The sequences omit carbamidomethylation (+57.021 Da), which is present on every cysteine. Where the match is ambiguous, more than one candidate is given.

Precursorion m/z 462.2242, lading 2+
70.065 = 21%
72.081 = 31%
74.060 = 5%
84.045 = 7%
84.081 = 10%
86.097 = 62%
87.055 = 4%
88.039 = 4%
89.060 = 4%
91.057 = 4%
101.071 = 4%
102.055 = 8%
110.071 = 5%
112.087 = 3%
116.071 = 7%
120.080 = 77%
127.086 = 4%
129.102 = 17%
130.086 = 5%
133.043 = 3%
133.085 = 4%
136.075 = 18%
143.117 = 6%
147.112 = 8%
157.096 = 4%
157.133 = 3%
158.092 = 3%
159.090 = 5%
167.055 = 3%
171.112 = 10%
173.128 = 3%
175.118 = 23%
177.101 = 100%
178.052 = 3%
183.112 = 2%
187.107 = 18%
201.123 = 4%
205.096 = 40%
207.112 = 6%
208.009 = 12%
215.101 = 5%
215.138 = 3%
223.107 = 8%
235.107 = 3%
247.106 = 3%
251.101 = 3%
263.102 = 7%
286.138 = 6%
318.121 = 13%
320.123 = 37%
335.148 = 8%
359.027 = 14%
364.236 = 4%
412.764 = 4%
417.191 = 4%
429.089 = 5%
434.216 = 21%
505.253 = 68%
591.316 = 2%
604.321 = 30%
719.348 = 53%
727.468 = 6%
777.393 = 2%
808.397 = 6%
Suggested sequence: GFDVAVCR, very high
Modified residues: only the fixed ones
Calculated mass: 922.4331 Da
Backbone bonds with an ion: 6 of 7
Termini: one end was not made by the enzyme
Annotated peaks:
72.081	imm(V)
88.039	imm(D)
112.087	imm(R-NH3)
120.080	imm(F)
133.043	imm(C(cam))
143.117	int. VA-CO
158.092	y1-NH3
171.112	int. VA
175.118	y1
177.101	a2
187.107	int. DV-CO
205.096	b2
215.101	int. DV
235.107	int. FD-CO
263.102	int. FD
286.138	int. DVA
318.121	y2-NH3
320.123	b3
335.148	y2
417.191	y3-NH3
434.216	y3
505.253	y4
604.321	y5
719.348	y6

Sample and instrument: The sample: organism: bacterioplankton community (unclassified bacteria); material: seawater, 0.2-3 µm filter fraction (free-living bacteria); setting: coastal North Sea, 1 m depth, spring phytoplankton bloom; time: sampling day 7; time of day: 9 pm (late); fraction: gel slice 19. Protease used: trypsin. Fragment spectra were generated by HCD and measured on Q Exactive.